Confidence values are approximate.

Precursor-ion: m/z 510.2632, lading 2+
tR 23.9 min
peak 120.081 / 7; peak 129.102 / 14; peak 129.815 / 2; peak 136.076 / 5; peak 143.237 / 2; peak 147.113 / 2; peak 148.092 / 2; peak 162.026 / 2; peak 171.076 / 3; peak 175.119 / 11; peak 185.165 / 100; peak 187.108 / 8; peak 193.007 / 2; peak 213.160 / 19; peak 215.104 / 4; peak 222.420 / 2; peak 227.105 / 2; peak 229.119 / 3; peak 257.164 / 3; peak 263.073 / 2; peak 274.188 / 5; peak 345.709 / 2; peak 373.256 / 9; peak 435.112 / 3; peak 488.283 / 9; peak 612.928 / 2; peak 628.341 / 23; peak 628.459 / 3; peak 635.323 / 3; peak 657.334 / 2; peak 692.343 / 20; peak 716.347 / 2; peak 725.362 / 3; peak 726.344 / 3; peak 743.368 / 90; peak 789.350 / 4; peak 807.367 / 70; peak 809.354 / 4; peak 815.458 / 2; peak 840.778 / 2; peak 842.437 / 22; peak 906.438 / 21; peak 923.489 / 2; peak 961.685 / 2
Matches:
1. IVDGM(+15.99)DVVR, high, 99%
Modifications: oxidation on M5 | Monoisotopic mass: 1018.5117 Da | Mass error: +0.1 ppm | Share of listed intensity explained: 83% | Residues the ladder does not order: none
Peak annotations: y1+ 175.12, a2+ 185.17, int. VD-CO 187.11, b2+ 213.16, int. VD 215.10, y2-NH3+ 257.16, y2+ 274.19, y3+ 373.26, y4+ 488.28, y6-CH4SO+ 628.34, y5+ 635.32, y6+ 692.34, y7-CH4SO+ 743.37, y7-H2O+ 789.35, y7+ 807.37, y8-CH4SO+ 842.44, y8+ 906.44

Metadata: The peptides come from proteins digested with trypsin. The instrument was Q Exactive HF.